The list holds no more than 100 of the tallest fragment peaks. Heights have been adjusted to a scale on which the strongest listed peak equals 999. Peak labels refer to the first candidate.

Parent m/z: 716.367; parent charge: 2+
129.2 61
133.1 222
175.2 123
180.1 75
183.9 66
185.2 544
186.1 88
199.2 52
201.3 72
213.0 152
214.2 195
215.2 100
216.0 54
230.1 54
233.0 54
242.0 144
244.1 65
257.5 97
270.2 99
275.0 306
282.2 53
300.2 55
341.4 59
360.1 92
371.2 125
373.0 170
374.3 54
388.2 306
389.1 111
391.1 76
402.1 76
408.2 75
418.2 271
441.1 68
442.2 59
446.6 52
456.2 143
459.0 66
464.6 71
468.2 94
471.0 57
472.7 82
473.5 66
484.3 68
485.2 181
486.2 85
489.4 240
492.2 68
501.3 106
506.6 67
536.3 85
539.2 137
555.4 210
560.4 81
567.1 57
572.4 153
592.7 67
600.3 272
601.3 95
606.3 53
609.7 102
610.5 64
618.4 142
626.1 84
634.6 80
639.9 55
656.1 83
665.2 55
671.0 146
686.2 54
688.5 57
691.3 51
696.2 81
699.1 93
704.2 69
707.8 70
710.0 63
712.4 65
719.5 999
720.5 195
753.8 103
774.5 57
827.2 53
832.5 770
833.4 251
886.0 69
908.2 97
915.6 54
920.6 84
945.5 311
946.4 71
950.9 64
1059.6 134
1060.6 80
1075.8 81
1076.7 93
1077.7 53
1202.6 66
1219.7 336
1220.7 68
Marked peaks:
175.2	y1
418.2	y4
489.4	y5
618.4	y6
719.5	y7
832.5	y8
945.5	y9
1059.6	y10
1219.7	y11
213.0	b2
373.0	b3
600.3	b5
1202.6	y11-17
185.2	a2
572.4	a5
915.6	a8
601.3	b5 iso1
720.5	y7 iso1
833.4	y8 iso1
946.4	y9 iso1
1060.6	y10 iso1
1220.7	y11 iso1
Peptide call: LVC(+57.02)NLITEAGADR
Reliability: firm, 99%
PTMs: carbamidomethylation on C3
Elemental formula: C59H102N18O21S
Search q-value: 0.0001
Protein match: Ribose-phosphate pyrophosphokinase (prs, A0A1S1P580)
Protein positions: 112-124
Protein's organism: Methylorubrum extorquens
Residues whose order the peaks leave open: L1-V2, G10-D12

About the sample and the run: The sample under study is from Methylorubrum extorquens PA1. Conditions of this sample: strain: PA1; material: bacterial cells; setting: in planta (Arabidopsis thaliana phyllosphere). Enzyme used for proteolysis: trypsin. Which instrument and fragmentation? Orbitrap Fusion and HCD. The fragment scans are low resolution (about ±0.5 m/z).